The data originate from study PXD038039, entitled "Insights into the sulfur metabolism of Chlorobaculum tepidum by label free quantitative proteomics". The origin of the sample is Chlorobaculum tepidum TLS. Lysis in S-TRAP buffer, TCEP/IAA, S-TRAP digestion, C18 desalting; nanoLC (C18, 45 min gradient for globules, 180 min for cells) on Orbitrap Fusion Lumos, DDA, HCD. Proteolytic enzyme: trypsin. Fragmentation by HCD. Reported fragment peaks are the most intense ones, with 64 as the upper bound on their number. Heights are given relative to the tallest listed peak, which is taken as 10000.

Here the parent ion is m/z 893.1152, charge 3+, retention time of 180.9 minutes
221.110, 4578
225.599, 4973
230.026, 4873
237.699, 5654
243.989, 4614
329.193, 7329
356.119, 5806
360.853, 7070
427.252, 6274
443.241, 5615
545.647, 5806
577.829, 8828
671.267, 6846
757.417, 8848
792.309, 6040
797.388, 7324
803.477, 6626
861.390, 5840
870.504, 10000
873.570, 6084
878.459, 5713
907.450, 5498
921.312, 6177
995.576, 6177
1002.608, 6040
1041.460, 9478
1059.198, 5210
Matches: {"KGGSAIAATIVNAAFSLDEAEAM(+15.99)NPGR": "60%"}
Explained peaks: {"329.193": "y3+", "443.241": "y4+", "577.829": "b13++", "757.417": "b9+", "797.388": "y8-CH4SO+", "861.390": "y8+", "870.504": "b10+", "1041.460": "y10-CH4SO+"}